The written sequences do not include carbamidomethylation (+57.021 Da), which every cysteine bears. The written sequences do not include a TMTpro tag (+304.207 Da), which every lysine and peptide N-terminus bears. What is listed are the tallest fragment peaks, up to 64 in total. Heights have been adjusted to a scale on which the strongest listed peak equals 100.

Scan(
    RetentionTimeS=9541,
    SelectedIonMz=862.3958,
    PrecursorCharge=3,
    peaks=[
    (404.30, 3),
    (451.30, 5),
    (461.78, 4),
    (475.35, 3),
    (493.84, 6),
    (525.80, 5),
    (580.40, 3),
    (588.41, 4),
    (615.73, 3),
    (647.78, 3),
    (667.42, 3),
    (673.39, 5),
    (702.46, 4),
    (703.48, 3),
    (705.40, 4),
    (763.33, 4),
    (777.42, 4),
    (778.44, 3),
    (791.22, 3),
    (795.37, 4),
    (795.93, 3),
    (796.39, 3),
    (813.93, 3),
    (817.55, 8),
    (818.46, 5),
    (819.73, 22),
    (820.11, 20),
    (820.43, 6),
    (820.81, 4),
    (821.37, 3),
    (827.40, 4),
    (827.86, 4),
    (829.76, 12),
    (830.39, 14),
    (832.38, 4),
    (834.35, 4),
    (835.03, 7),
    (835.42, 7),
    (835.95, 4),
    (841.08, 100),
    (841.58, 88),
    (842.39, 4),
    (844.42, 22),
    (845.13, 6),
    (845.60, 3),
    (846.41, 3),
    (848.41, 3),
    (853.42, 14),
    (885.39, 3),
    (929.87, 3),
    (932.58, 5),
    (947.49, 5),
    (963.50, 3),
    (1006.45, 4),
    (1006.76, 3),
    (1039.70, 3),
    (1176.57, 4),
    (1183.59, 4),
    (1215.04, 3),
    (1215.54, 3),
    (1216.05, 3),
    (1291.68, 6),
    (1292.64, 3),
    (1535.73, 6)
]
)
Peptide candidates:
* GIINDDEDDEDLM[+15.9949]M[+15.9949]ASGRPR [0.90]
Theoretical neutral mass: 2584.1706 Da
Error: -1.9 ppm
Backbone bonds with an ion: 8 of 19
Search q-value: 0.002
Source protein: WD repeat and HMG-box DNA-binding protein 1 (WDHD1, O75717)
Measured neutral mass: 2584.166 Da
Residues whose order the peaks leave open: G1-I2, E7-D8, E10-D11, L12-R20
Labelled peaks: {"817.55": "b5", "1535.73": "b11", "1291.68": "b9", "932.58": "b6", "525.80": "y9(2+)", "818.46": "b5 13C", "702.46": "b4", "1176.57": "b8", "705.40": "y12(2+)", "827.40": "y14(2+)", "588.41": "b3", "1292.64": "b9 13C", "647.78": "y11(2+)", "475.35": "b2", "703.48": "b4 13C"}

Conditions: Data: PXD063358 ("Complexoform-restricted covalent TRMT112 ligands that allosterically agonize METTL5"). The sample material stems from Homo sapiens. Experimental condition: strain: Ramos; material: cells; extract: streptavidin enrichment of probe-labelled proteins (protein-directed ABPP); method: TMT multiplex, MS3, Orbitrap; multiplexed conditions: DMSO or competitors FWG-1A, FWG-1B, FWG-2A, FWG-2B (50 µM, 3 h) followed by alkyne probes FWG-3A, FWG-3B, FWG-4A, FWG-4B (10 µM, 1 h); fraction: 02. Proteolysis: trypsin. Precursors were fragmented using CID. Fragment masses are of low resolution, good to about 0.5 m/z.